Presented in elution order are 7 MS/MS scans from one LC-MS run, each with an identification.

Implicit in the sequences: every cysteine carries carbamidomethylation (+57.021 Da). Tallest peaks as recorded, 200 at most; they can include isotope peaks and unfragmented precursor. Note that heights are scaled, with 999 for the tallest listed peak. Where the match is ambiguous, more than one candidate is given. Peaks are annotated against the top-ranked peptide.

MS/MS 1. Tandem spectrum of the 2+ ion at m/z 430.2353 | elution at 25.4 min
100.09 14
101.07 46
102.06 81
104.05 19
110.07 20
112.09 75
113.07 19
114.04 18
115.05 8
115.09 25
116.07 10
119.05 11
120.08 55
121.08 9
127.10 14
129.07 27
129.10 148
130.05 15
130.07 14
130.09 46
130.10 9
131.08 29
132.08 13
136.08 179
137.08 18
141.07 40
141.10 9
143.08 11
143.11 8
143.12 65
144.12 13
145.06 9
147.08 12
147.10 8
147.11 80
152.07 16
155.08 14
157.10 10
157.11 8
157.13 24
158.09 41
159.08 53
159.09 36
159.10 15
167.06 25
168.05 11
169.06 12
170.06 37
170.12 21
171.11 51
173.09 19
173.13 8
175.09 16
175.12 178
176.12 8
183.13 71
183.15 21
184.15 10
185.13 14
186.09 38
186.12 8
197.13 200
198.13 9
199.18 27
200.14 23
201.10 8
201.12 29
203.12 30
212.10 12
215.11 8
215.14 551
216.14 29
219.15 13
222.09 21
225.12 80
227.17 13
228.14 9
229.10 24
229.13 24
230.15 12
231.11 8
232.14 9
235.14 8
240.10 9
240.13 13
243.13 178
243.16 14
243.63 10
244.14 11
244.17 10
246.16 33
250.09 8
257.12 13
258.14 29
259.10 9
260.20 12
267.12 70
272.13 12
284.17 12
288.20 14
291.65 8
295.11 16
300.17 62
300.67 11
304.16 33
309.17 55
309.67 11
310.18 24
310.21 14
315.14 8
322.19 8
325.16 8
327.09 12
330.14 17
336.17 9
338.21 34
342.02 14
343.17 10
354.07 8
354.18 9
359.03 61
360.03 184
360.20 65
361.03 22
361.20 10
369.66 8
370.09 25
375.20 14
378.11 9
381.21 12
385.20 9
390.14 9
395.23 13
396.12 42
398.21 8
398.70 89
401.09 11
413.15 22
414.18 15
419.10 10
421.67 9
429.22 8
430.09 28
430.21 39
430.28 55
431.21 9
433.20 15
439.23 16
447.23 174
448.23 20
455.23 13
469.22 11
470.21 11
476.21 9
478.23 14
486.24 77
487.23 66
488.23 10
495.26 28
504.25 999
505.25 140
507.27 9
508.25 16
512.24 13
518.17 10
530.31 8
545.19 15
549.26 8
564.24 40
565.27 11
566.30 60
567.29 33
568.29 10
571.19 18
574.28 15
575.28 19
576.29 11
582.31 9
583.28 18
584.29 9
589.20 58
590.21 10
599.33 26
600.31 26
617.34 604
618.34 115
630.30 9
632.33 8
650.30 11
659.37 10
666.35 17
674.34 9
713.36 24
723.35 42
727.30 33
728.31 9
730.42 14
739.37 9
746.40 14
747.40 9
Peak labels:
ion	m/z
y5	504.25
y6	617.34
a2	215.14
y1	175.12
b2	243.13
y4	447.23
y5 13C	505.25
y6 13C	618.34
a1	102.06
b2-H2O	225.12
y5-H2O	486.24
immonium R-NH3	112.09
y5-NH3	487.23
int LG-CO	143.12
y3	360.20
y6-H2O++	300.17
y6++	309.17
int LG	171.11
y1-NH3	158.09
int NA	186.09
b3-H2O	338.21
y2	246.16
a2 13C	216.14
int LGS	258.14
int LL-CO	199.18
y6-NH3	600.31
y6-H2O	599.33
y2-NH3	229.13
y4 13C	448.23
int GSNA	330.14
y7	730.42
b4-H2O	395.23
int LG-CO 13C	144.12
int LL	227.17
int LGS-H2O	240.13
b2 13C	244.14
y6++ 13C	309.67
y6-H2O++ 13C	300.67
y5-NH3 13C	488.23
y5-H2O++	243.63
y3-NH3	343.17
y3 13C	361.20
int GS	145.06
int GSN	259.10
y1 13C	176.12
y4-H2O	429.22
y1-H2O	157.11
Best candidate: ELLGSNAR
Confidence: 0.99
Modifications: none
Precursor mass error: +0.1 ppm
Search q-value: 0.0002
Order not fixed by the main ion series: none

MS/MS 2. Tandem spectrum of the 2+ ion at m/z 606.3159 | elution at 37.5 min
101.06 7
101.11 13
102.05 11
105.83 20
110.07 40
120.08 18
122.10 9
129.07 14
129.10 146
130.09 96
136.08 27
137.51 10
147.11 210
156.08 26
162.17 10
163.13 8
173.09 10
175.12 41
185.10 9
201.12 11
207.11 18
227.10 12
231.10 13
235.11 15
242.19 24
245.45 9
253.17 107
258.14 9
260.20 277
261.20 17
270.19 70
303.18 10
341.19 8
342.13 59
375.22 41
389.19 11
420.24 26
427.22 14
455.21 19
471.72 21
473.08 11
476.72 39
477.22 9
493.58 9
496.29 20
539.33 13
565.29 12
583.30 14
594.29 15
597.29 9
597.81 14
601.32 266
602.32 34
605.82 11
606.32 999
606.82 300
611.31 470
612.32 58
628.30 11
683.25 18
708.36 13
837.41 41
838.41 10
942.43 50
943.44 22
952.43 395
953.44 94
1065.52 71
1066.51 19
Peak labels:
ion	m/z
prec++	606.32
b5	611.31
b8	952.43
prec++ 13C	606.82
y2	260.20
y5	601.32
y1	147.11
y1-H2O	129.10
b2-NH3	253.17
y1-NH3	130.09
b8 13C	953.44
b9	1065.52
b2	270.19
int PED	342.13
b5 13C	612.32
y8	942.43
b7	837.41
y3	375.22
b8++	476.72
y5 13C	602.32
y2-H2O	242.19
y8 13C	943.44
y8++	471.72
b4	496.29
int PEDL	455.21
int PEDPED	683.25
y2 13C	261.20
b5-NH3	594.29
prec-NH3++	597.81
y5-H2O	583.30
immonium K	101.11
b6	708.36
int PE	227.10
immonium E	102.05
b7 13C	838.41
b8++ 13C	477.22
Best candidate: IRPEDPEDLK
Confidence: 0.99
Modifications: none
Precursor mass error: -1.7 ppm
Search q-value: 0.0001
From protein: Survival of motor neuron-related-splicing factor 30 (AXG93_4019s1060, A0A176WKC1)
Order not fixed by the main ion series: I1-R2, P3-E4

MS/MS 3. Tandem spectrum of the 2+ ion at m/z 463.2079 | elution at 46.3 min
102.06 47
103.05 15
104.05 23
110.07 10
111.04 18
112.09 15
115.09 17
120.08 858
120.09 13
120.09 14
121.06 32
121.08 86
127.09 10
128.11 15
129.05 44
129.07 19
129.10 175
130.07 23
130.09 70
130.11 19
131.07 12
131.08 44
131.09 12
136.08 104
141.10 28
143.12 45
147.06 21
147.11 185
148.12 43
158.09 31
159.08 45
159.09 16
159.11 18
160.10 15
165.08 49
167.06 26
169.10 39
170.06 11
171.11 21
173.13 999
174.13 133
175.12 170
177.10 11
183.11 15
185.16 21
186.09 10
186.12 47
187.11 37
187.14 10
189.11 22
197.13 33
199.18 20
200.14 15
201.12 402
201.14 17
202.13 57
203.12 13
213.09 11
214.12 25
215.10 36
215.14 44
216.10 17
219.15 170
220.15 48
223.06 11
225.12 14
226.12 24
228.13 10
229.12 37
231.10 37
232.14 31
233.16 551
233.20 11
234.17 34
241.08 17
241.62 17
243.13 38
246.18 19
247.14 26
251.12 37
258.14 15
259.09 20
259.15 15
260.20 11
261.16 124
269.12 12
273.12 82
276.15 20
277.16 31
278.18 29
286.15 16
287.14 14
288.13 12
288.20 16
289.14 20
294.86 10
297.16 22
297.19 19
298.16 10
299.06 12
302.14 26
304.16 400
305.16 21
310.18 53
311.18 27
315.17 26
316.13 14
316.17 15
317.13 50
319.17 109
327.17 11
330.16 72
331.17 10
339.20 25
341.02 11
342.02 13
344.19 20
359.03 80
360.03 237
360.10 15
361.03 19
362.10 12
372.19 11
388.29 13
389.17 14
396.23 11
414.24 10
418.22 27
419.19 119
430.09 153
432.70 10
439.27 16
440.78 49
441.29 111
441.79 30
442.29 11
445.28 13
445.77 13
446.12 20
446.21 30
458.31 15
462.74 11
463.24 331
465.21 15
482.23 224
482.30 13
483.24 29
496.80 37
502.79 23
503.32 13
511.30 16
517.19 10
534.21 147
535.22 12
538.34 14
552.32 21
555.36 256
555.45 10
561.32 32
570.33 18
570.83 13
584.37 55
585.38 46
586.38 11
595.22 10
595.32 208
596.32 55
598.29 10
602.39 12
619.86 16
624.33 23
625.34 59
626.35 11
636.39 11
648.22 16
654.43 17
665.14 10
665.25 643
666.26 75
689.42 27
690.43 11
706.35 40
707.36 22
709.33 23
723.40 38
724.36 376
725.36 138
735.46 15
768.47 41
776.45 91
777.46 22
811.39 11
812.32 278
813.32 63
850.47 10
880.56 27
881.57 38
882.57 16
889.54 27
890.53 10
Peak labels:
ion	m/z
immonium F	120.08
y5	665.25
a2	233.16
y2	304.16
y6	812.32
y1	175.12
y4	534.21
b2	261.16
y3	419.19
y5 13C	666.26
y6 13C	813.32
immonium E	102.06
a2 13C	234.17
y1-NH3	158.09
immonium M	104.05
y2 13C	305.16
y5-NH3	648.22
y2-H2O	286.15
immonium R-NH3	112.09
int DDE	360.10
y2-NH3	287.14
int MDD	362.10
y4 13C	535.22
y4-NH3	517.19
Best candidate: LFMDDER
Confidence: 0.99
Modifications: none
Precursor mass error: +0.1 ppm
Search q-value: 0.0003
Order not fixed by the main ion series: none
Another precursor seems to contribute: SLELYSGR, 2+, precursor 462.74. Ions: b2 201.12, y2 232.14, y3 319.17, b3 330.16, y4 482.23, y5 595.32, y6 724.36

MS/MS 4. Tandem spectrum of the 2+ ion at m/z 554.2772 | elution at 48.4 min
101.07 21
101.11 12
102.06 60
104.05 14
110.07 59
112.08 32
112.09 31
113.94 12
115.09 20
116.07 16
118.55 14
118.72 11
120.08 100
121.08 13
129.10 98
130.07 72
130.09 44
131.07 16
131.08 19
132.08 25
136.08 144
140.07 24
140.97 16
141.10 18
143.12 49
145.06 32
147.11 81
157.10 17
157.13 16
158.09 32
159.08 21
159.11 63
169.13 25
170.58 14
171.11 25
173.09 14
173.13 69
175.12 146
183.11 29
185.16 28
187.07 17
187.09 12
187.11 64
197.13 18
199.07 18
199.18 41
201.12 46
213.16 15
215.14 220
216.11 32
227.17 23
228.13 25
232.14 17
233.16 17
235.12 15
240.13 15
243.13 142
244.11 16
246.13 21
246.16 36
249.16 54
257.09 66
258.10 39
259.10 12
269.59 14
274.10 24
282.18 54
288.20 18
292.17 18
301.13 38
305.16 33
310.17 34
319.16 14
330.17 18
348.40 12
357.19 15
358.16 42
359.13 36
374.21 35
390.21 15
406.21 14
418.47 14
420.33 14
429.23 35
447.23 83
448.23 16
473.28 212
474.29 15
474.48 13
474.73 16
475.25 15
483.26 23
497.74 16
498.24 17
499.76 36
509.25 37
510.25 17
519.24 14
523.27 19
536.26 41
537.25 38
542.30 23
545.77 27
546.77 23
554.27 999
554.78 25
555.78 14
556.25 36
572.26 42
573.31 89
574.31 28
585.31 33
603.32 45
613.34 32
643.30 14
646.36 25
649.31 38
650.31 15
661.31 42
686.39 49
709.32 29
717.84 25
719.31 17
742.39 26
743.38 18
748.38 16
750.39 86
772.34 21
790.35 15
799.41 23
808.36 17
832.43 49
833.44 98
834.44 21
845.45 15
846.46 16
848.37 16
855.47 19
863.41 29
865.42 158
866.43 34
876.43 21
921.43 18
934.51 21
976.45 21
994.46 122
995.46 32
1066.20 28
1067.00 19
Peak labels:
ion	m/z
prec++	554.27
a2	215.14
y7	865.42
immonium Y	136.08
b2	243.13
y8	994.46
immonium F	120.08
y1-H2O	129.10
y6	750.39
y3	447.23
y1	147.11
immonium E	102.06
immonium H	110.07
y5	603.32
y1-NH3	130.09
b3	358.16
y7 13C	866.43
y2	310.17
prec++ 13C	554.78
y8-H2O	976.45
a3	330.17
y2-H2O	292.17
y8++ 13C	498.24
y8++	497.74
immonium F 13C	121.08
immonium K	101.11
Best candidate: IEDFGVHYK
Confidence: 0.99
Modifications: none
Precursor mass error: +0.2 ppm
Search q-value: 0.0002
Order not fixed by the main ion series: G5-V6

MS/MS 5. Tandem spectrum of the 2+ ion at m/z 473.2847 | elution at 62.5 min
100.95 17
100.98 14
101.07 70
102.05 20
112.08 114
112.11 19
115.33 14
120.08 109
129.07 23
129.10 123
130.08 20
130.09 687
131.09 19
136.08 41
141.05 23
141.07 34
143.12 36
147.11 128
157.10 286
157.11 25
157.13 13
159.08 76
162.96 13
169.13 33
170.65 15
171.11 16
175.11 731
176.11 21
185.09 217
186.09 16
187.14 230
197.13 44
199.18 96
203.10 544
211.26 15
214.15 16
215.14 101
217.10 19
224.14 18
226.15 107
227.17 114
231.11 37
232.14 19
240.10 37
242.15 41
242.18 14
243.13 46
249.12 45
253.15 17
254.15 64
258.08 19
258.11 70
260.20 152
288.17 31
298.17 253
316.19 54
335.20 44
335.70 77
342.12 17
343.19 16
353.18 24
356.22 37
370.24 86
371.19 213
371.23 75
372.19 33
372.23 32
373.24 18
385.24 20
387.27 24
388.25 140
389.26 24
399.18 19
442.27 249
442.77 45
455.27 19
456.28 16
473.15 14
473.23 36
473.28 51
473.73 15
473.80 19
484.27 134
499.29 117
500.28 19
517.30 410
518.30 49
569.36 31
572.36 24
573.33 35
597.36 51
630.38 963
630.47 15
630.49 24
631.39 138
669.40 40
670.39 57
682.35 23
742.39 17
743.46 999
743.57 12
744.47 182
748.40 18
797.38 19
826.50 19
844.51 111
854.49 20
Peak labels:
ion	m/z
y6	743.46
y5	630.38
a2	175.11
y1-NH3	130.09
b2	203.10
y4	517.30
b3-H2O	298.17
int TI-CO	187.14
b2-H2O	185.09
int LEQ	371.19
y6 13C	744.47
y2	260.20
y3	388.25
y5 13C	631.39
int ILEQ	484.27
y1	147.11
y1-H2O	129.10
y4-H2O	499.29
int IL	227.17
y7	844.51
int TI	215.14
int IL-CO	199.18
y3-H2O	370.24
y3-NH3	371.23
immonium Q	101.07
int EQ	258.11
b3	316.19
prec++	473.28
y4 13C	518.30
int LE	243.13
int TI-H2O	197.13
int QL	242.15
int ILE	356.22
int EQ-H2O	240.10
int LEQ 13C	372.19
y3-NH3 13C	372.23
int LEQ-H2O	353.18
y3 13C	389.26
a2 13C	176.11
immonium E	102.05
y1-NH3 13C	131.09
y7-H2O	826.50
b2-H2O 13C	186.09
int QL-CO	214.15
y2-H2O	242.18
Best candidate: TTILEQLK
Confidence: 0.99
Modifications: none
Precursor mass error: +0.6 ppm
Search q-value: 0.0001
From protein: ABC transporter domain-containing protein (AXG93_673s1320, A0A176WKS9)
Order not fixed by the main ion series: none

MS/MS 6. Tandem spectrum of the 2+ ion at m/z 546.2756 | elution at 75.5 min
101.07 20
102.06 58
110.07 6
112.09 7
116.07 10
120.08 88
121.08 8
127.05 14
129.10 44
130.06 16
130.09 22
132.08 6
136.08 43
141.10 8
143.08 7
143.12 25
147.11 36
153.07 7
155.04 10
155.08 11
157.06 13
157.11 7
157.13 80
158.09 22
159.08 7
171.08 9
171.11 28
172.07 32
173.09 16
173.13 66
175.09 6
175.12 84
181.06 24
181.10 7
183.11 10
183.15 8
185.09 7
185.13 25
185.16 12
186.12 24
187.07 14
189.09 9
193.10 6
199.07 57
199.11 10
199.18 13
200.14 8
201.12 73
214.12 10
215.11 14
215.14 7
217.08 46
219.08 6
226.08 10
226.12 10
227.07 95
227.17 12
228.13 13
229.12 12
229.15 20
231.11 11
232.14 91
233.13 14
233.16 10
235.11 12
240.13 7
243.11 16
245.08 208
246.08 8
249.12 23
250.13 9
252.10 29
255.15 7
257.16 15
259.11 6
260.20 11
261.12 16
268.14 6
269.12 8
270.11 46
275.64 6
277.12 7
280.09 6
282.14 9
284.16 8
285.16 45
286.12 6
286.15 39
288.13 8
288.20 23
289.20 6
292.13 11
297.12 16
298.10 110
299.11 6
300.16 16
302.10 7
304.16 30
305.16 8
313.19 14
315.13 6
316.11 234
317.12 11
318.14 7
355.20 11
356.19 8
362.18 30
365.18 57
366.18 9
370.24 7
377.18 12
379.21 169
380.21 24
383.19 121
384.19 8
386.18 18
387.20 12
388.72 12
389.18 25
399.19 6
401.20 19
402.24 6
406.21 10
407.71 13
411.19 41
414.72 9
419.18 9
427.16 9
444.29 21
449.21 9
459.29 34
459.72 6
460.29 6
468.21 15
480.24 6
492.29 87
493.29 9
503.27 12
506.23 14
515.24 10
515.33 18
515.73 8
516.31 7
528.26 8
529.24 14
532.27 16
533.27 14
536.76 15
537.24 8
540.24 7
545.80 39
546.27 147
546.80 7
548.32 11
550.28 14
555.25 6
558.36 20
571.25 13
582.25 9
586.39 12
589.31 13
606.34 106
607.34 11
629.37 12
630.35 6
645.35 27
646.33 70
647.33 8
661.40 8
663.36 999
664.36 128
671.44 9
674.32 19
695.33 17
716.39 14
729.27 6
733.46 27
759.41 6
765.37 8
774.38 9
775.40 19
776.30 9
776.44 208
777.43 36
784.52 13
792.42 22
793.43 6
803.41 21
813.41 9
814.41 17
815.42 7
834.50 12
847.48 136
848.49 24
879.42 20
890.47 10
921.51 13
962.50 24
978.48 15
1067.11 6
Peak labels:
ion	m/z
y6	663.36
b3	316.11
y7	776.44
b2	245.08
y3	379.21
y8	847.48
y6 13C	664.36
b3-H2O	298.10
y5	606.34
b2-H2O	227.07
y2	232.14
immonium F	120.08
y4	492.29
y1	175.12
int AI-CO	157.13
y6-NH3	646.33
a1	102.06
a2	217.08
int IGN	285.16
b4-H2O	411.19
int GN	172.07
y3-NH3	362.18
int IG	171.11
int AI	185.13
int IG-CO	143.12
y9	962.50
y8 13C	848.49
y3 13C	380.21
y1-NH3	158.09
b7-H2O	695.33
int DAI	300.16
b5-H2O	468.21
int DA	187.07
y2-NH3	215.11
int NI	228.13
y5-NH3	589.31
y7++	388.72
y5 13C	607.34
b3 13C	317.12
b6-H2O	582.25
y4 13C	493.29
int AIGN	356.19
b2 13C	246.08
int NI-CO	200.14
immonium F 13C	121.08
y6-NH3 13C	647.33
int DA-CO	159.08
y1-H2O	157.11
immonium R-NH3	112.09
b3-H2O 13C	299.11
y7-NH3	759.41
Best candidate: EDAIGNIFGR
Confidence: 0.99
Modifications: none
Precursor mass error: -3.7 ppm
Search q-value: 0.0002
Order not fixed by the main ion series: none

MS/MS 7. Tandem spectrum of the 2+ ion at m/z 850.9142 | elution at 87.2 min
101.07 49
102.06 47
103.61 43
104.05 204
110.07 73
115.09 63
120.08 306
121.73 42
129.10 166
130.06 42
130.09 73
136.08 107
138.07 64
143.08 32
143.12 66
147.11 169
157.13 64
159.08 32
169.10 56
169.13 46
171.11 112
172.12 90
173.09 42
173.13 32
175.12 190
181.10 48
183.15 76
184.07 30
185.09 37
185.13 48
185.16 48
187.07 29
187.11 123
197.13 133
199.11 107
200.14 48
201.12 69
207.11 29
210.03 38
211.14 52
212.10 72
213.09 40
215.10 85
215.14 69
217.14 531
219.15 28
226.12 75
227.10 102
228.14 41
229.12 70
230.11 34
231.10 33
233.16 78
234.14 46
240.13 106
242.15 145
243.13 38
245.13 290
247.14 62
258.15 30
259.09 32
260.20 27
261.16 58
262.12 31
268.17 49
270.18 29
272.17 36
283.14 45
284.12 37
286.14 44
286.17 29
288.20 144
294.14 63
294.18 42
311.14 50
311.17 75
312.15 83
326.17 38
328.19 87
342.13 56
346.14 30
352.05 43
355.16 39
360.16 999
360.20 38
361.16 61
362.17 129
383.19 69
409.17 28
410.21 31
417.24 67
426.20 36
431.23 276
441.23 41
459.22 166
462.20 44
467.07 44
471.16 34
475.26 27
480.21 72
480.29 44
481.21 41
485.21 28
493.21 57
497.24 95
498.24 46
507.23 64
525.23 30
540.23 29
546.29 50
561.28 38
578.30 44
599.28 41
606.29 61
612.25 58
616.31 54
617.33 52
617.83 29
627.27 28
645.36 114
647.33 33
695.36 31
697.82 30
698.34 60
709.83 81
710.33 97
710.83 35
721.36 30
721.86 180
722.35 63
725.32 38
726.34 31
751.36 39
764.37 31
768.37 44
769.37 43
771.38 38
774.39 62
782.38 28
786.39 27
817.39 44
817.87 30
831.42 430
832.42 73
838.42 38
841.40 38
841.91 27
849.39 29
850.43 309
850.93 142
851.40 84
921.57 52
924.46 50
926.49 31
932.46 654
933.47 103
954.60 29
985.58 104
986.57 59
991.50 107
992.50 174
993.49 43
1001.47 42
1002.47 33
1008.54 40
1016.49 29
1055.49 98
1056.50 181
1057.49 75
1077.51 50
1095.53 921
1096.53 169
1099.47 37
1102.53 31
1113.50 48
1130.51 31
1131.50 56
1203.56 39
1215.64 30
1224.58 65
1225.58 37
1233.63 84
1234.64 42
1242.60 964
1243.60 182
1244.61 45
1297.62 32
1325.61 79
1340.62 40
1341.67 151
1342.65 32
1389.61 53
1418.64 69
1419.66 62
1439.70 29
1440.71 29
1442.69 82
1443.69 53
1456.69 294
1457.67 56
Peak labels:
ion	m/z
b3	360.16
y10	1242.60
y9	1095.53
y8	932.46
a2	217.14
y7	831.42
immonium F	120.08
y12	1456.69
b2	245.13
a4	431.23
immonium M	104.05
y1	175.12
y10 13C	1243.60
y9 13C	1096.53
b4	459.22
y11	1341.67
y2	288.20
int DVF	362.17
int DV-CO	187.11
y5	645.36
immonium Y	136.08
y8 13C	933.47
int LDV	328.19
int DV	215.10
y7 13C	832.42
int LD	229.12
int LD-CO	201.12
int EL-CO	215.14
y3	417.24
y10-H2O	1224.58
y6	774.39
int VF	247.14
b5	606.29
b3 13C	361.16
int FY	311.14
y9-H2O	1077.51
y4	546.29
immonium E	102.06
y10 13C2	1244.61
int FY-CO	283.14
a5	578.30
int GEV	286.14
int EL	243.13
y10-H2O 13C	1225.58
int EE-CO	231.10
int EE	259.09
int TG	159.08
int VFY	410.21
int DVFY	525.23
int GE	187.07
int VF-CO	219.15
Best candidate: MLDVFYTGEVEELR
Confidence: 0.99
Modifications: none
Precursor mass error: +0.7 ppm
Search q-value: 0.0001
Order not fixed by the main ion series: M1-L2

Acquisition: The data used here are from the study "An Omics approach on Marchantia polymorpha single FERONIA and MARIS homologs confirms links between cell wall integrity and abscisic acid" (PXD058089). Derived from Marchantia polymorpha. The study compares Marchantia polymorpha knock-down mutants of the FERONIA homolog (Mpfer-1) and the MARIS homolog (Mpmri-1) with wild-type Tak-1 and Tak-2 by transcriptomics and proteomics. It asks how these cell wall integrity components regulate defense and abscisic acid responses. Recorded for this sample: run type: fraction series; material: thallus with rhizoids; pooled conditions: Tak-1, Tak-2, Mpfer-1, Mpmri-1; extract: strong cation exchange fractionation; fraction: SCX fraction 7. The digesting enzyme was trypsin. Data were collected with HCD fragmentation on Q Exactive Plus.